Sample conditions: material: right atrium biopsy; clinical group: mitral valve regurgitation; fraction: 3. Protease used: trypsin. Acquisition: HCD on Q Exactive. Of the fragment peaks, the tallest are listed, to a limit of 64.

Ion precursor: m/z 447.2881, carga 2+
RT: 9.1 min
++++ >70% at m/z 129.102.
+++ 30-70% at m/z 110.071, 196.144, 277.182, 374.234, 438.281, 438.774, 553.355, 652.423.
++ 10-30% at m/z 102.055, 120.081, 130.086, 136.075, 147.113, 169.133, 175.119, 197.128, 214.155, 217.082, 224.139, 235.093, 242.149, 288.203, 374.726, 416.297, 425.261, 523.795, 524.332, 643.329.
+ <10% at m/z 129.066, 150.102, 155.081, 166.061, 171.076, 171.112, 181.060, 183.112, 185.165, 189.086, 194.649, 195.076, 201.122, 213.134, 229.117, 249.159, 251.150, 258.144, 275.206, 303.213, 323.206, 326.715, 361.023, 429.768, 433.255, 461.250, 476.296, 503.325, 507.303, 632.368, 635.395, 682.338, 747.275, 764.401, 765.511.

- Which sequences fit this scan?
  QLVHLRK, probability 0.99

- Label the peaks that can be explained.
  * 110.071 = H immonium
* 129.102 = y1-H2O
* 130.086 = y1-NH3
* 147.113 = y1
* 214.155 = a2
* 224.139 = b2-H2O
* 242.149 = b2
* 251.150 = int(HL)
* 277.182 = y4++
* 303.213 = y2
* 323.206 = b3-H2O
* 326.715 = y5++
* 374.234 = b6++
* 416.297 = y3
* 438.281 = p-H2O++
* 438.774 = p-NH3++
* 461.250 = b4-NH3
* 553.355 = y4
* 635.395 = y5-NH3
* 652.423 = y5
* 765.511 = y6

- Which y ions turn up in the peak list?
  y1, y2, y3, y4, y5 and y6.

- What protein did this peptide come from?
  Charged multivesicular body protein 2b (CHMP2B, Q9UQN3), residues 64 to 70.

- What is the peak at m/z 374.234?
  Ion b6++ is the peak at m/z 374.234: the first 6 residues (QLVHLR), charge 2+.